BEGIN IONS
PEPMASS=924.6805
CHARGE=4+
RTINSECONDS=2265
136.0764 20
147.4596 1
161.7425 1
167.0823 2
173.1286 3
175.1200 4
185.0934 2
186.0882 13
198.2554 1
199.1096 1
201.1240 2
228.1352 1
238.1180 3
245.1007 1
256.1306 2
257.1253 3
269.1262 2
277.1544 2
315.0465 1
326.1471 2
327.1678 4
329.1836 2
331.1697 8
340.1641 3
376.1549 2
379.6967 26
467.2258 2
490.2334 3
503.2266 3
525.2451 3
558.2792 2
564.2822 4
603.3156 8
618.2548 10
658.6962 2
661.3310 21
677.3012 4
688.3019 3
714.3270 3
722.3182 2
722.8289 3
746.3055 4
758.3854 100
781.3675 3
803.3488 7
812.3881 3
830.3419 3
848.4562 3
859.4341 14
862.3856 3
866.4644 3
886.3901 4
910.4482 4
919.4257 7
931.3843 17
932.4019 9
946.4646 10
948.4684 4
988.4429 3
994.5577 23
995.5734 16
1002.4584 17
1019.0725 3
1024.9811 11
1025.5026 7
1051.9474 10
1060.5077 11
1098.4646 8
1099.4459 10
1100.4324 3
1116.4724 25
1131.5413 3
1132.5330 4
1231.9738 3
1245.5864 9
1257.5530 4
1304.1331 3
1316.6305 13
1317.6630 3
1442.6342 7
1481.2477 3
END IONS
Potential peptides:
1) GQPGNAYDGAGQPSAAYLSMSQGAVANANSTPPPYER as its M+1 isotope (high)
Formula: C157H236N46O56S; Explained intensity: 66%; Protein: RNA-binding protein 14 (RBM14, Q96PK6); Protein's organism: Homo sapiens; Precursor neutral mass: 3694.693 Da (M+1 peak)
Peaks accounted for: 136.0764 immonium Y, 167.0823 int PS-H2O, 173.1286 int LS-CO, 175.1200 y1, 185.0934 int PS, 186.0882 b2, 199.1096 int TP, 201.1240 int LS, 228.1352 int GAV, 238.1180 int PSA-H2O, 256.1306 int PSA, 257.1253 int AGQ, 269.1262 int PGN, 277.1544 int YL, 327.1678 int PSAA, 331.1697 y5^2+, 340.1641 b4, 379.6967 y6^2+, 467.2258 y3, 490.2334 int PSAAY, 503.2266 int PGNAY, 525.2451 b6, 564.2822 y4, 603.3156 int PSAAYL, 618.2548 int PGNAYD, 661.3310 y5, 688.3019 b7, 758.3854 y6, 859.4341 y7, 931.3843 b10, 946.4646 y8, 1060.5077 y9, 1098.4646 b12-H2O, 1099.4459 b12-NH3, 1116.4724 b12, 1131.5413 y10, 1245.5864 y11, 1316.6305 y12, 1442.6342 b16

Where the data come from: Sample from Homo sapiens. The proteins underwent trypsin digestion. The spectra were recorded with HCD fragmentation.